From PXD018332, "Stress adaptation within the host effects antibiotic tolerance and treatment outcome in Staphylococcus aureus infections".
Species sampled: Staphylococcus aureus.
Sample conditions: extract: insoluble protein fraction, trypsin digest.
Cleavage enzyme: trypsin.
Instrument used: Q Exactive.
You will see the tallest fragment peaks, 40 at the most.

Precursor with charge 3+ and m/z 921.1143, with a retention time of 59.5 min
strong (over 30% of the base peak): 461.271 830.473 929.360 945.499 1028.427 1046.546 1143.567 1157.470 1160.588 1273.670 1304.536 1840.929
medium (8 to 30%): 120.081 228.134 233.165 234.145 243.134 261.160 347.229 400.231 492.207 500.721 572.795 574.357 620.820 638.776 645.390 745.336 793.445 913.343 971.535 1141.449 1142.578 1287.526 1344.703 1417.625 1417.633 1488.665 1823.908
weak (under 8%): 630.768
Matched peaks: y2 (234.145), y3 (347.229), y4 (461.271), y5 (574.357), y6 (645.390), y8 (830.473), y9 (945.499), y10 (1046.546), y11 (1160.588), y12 (1273.670), y13 (1344.703), b8 (929.360), b9 (1028.427), b10 (1157.470), b11 (1304.536), b12 (1417.625), b13 (1488.665), y11-H2O (1142.578), y11-NH3 (1143.567), internal IN (228.134), internal FI-CO (233.165), internal FI (261.160), imm. F (120.081)
Candidates:
#1 MIDHGM(ox)NNVEFIAINTDGQALNLSK	75%
#2 M(ox)IDHGMNNVEFIAINTDGQALNLSK	25%
Too few site-determining ions to place the modification firmly.